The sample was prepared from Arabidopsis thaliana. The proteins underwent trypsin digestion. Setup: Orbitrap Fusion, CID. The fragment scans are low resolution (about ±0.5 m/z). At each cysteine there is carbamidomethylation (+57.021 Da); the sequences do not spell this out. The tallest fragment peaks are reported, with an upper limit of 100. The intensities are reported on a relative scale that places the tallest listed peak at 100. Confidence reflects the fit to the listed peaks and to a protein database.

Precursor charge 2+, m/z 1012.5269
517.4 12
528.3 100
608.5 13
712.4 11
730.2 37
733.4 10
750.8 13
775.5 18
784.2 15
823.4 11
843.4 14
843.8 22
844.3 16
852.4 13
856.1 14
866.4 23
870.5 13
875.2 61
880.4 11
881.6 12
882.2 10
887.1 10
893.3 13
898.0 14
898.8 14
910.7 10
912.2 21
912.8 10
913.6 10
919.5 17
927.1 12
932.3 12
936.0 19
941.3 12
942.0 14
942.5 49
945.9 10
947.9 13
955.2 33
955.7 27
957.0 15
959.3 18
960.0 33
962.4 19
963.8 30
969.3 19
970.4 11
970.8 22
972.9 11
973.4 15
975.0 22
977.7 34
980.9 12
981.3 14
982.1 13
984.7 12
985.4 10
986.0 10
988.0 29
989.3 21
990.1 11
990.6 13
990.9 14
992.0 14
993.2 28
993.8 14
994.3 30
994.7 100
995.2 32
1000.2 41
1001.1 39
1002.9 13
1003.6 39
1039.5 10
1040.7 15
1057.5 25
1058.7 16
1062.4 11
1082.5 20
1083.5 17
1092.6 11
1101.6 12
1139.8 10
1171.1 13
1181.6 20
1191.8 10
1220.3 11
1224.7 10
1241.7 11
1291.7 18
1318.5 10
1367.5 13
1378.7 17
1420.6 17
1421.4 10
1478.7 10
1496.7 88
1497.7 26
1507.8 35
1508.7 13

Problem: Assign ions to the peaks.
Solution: [(528.3, "y4+"), (730.2, "y6+"), (843.4, "y7+"), (942.5, "y8+"), (1291.7, "y11+"), (1507.8, "y13+"), (875.2, "y15++"), (517.4, "b4+"), (733.4, "b6+"), (1082.5, "b9+"), (1181.6, "b10+"), (1496.7, "b13+"), (712.4, "y6-H2O+"), (1478.7, "b13-H2O+"), (1003.6, "precursor-H2O++"), (1083.5, "b9+ isotope"), (1497.7, "b13+ isotope"), (1508.7, "y13+ isotope")]

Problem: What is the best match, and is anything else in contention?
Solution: FKQISEAYDVLSDPQKR, probability 0.99

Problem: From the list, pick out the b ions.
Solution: b4, b6, b9, b10 and b13.

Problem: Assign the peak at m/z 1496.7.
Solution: m/z 1496.7, ion b13+, the first 13 residues (FKQISEAYDVLSD), charge 1+.